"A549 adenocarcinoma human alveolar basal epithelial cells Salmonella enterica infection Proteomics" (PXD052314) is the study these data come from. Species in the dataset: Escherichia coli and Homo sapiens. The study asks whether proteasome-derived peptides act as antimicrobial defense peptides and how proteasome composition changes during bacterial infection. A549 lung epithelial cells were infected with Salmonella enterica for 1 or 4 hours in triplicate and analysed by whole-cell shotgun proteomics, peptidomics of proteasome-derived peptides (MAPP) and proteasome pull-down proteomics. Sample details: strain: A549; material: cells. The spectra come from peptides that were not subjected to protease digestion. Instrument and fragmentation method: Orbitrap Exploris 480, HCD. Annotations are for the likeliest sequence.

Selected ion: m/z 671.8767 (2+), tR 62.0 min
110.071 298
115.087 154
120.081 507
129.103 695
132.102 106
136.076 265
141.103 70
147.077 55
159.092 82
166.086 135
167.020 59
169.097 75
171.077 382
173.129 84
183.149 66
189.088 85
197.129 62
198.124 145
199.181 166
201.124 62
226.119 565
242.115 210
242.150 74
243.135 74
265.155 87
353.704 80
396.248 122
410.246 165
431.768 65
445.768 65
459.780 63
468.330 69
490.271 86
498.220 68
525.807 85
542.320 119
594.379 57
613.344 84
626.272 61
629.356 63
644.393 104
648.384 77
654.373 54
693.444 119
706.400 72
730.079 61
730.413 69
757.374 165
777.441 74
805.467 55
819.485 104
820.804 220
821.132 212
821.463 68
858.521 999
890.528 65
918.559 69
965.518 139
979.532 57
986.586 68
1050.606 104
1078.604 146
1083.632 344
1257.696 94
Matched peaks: 166.086 y1 +F, 265.155 y2 +V, 648.384 y5 +RNI, 858.521 y7 +PI, 986.586 y8 +Q, 1083.632 y9 +P, 542.320 y9²⁺, 189.088 b2 +ST, 965.518 b9, 1078.604 b10 +I, 171.077 b2-H2O, 242.115 b3-H2O, 1050.606 a10, 693.444 internal PIRNIV, 706.400 internal PQPIRN, 120.081 imm. F
First choice: STAPQPIRNIVF (prob. 99%)
Modified residues: none; Elemental formula: C61H99N17O17; Theoretical neutral mass: 1341.7405 Da; Share of listed intensity explained: 38%; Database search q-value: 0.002; From protein: ADP-ribosylation factor-binding protein GGA1 (GGA1, Q9UJY5); Location: 549-560